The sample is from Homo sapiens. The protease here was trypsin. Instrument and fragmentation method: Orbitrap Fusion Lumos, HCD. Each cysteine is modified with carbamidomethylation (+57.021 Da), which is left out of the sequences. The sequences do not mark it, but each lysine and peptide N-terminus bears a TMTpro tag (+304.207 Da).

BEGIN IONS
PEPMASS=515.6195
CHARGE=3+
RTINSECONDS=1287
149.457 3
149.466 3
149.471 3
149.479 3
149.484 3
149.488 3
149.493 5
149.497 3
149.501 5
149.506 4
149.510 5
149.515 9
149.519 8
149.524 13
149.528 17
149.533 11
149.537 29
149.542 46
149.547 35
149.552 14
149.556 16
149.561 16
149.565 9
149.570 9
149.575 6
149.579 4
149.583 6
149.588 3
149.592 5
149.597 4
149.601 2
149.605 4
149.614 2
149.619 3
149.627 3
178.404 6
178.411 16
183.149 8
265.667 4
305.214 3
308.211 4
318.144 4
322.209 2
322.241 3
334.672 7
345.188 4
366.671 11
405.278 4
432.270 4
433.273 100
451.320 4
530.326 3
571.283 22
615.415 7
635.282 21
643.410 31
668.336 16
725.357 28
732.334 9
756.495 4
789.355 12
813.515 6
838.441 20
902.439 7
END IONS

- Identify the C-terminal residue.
  Arginine [R].

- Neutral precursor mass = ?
  By the relation M = (m/z − 1.00728) × 3, M is 1543.837 Da.

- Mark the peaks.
  305.21 intact tag | 318.14 y(5)^2 | 334.67 y(6)-CH4SO^2 | 345.19 y(3)-CH4SO | 366.67 y(6)^2 | 405.28 a(1) | 433.27 b(1) | 530.33 b(2) | 571.28 y(5)-CH4SO | 615.42 a(3) | 635.28 y(5) | 643.41 b(3) | 668.34 y(6)-CH4SO | 725.36 y(7)-CH4SO | 732.33 y(6) | 756.50 b(4) | 789.36 y(7) | 813.52 b(5) | 838.44 y(8)-CH4SO | 902.44 y(8)

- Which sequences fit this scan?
  QPLLGPPESM(+15.99)R
Estimated confidence: confident, 99%

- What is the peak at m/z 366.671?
  The signal at m/z 366.671 corresponds to y(6)^2, namely the last 6 residues (PPESMR), charge 2+.